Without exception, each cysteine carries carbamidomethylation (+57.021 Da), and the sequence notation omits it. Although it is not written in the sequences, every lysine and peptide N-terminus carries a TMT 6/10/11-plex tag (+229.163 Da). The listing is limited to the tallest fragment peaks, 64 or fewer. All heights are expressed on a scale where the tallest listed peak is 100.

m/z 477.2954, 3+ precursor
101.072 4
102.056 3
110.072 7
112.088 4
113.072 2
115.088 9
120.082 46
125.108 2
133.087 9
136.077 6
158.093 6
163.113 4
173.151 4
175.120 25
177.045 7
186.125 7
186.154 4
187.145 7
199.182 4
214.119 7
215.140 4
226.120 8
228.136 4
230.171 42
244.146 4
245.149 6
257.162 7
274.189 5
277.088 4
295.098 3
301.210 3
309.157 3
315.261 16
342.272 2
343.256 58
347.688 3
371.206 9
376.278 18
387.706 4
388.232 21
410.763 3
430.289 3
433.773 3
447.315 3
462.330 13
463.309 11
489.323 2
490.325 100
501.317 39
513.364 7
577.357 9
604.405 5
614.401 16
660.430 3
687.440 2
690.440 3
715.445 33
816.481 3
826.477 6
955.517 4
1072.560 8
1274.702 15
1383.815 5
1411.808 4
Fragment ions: y1 = 175.12, y2 = 274.19, y3 = 388.23, y4 = 501.32, y5 = 614.40, b1 = 343.26, b2 = 490.33, b5 = 816.48, y1-NH3 = 158.09, y2-NH3 = 257.16, y3-NH3 = 371.21, y7-NH3 = 826.48, a1 = 315.26, a2 = 462.33, precursor^2+ = 715.45, NV-CO internal = 186.13, TL-CO internal = 187.15, NV internal = 214.12, TL internal = 215.14, PQ internal = 226.12, IN internal = 228.14, imm(Q) = 101.07, imm(R-NH3) = 112.09, imm(F) = 120.08, cleaved tag = 230.17
Best match: LFPQTLINVR (confident)
Modifications: only the fixed ones | Explained intensity: 71% | From protein: Phosphoglucosamine mutase (glmM, Q0K8Y7) | Precursor neutral mass: 1428.864 Da

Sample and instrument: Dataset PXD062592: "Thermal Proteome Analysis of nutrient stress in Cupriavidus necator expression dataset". Derived from Cupriavidus necator H16. Recorded for this sample: strain: H16; material: cells. Peptides were produced with trypsin as the protease. MS/MS acquired on Q Exactive. Peaks come from MaxQuant's processed lists, in which most multiply charged fragments are given as 1+.